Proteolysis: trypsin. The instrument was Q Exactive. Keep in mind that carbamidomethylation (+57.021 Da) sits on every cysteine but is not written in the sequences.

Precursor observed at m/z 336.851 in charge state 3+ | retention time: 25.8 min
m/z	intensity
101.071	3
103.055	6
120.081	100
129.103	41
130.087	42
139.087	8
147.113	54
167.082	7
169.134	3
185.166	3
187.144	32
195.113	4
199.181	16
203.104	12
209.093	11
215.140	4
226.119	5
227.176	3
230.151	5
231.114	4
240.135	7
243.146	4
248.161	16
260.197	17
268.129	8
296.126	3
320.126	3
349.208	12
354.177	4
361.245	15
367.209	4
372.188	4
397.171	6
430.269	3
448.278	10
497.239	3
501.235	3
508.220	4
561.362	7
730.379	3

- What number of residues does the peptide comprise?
  Number of residues: 8.

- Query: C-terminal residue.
  Lysine, written K.

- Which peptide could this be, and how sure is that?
  1) NKEEFTIK (prob. 99%)

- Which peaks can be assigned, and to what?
  m/z 147.113: y1
m/z 260.197: y2
m/z 361.245: y3
m/z 243.146: b2
m/z 372.188: b3
m/z 501.235: b4
m/z 129.103: y1-H2O
m/z 130.087: y1-NH3
m/z 226.119: b2-NH3
m/z 354.177: b3-H2O
m/z 187.144: internal TI-CO
m/z 215.140: internal TI
m/z 120.081: imm F

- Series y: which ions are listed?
  y1, y2 and y3.

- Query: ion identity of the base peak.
  m/z 120.081 = imm F; the immonium ion of phenylalanine.

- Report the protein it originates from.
  Uncharacterized protein (HMPREF9195_01225, A0AA87TEY5, Treponema medium), residues 25 to 32.